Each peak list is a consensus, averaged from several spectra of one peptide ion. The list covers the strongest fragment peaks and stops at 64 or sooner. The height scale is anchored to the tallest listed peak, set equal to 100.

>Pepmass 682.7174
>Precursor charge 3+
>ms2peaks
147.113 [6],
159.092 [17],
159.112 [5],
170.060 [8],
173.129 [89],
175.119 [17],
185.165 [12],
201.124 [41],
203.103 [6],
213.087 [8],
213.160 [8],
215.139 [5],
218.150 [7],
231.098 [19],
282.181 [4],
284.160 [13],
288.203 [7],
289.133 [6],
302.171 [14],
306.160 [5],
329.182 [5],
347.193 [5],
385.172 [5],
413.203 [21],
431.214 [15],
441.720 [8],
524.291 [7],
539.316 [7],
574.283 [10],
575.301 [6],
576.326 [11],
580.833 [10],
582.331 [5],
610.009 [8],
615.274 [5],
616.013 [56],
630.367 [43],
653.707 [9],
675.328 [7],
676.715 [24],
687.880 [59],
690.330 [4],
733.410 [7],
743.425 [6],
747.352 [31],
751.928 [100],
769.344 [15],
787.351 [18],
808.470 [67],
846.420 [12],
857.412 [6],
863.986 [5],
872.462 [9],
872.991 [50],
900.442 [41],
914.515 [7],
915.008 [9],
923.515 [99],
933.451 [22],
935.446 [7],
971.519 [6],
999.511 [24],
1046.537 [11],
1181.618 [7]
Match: SLTEIKDVLASRGLSLGMR
Match probability: 99%
Other candidates: -
PTMs: none
Cleavages seen: 12 of 18
Protein match: DNA-directed RNA polymerase subunit alpha (rpoA, P0A7Z4)
Taxon: Escherichia coli
Assignments: 751.928 -> y14^2, 923.515 -> y17^2, 173.129 -> a2, 808.470 -> y15^2, 687.880 -> y13^2, 616.013 -> y17^3, 872.991 -> y16^2, 630.367 -> y12^2, 201.124 -> b2, 676.715 -> parent-H2O^3, 413.203 -> b4-H2O, 231.098 -> internal-TE, 175.119 -> y1, 431.214 -> b4, 302.171 -> b3, 284.160 -> b3-H2O, 185.165 -> internal-VL-CO, 580.833 -> y11^2, 653.707 -> y18^3, 915.008 -> y17-NH3^2, 213.087 -> internal-TE-H2O, 213.160 -> internal-VL, 733.410 -> y7, 524.291 -> y10^2, 914.515 -> y17-H2O^2, 203.103 -> internal-TE-CO, 289.133 -> y2-NH3, 215.139 -> internal-LT, 863.986 -> y16-H2O^2, 306.160 -> y2, 582.331 -> y16^3

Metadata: This sample is of Escherichia coli origin. Fragmentation mode: HCD.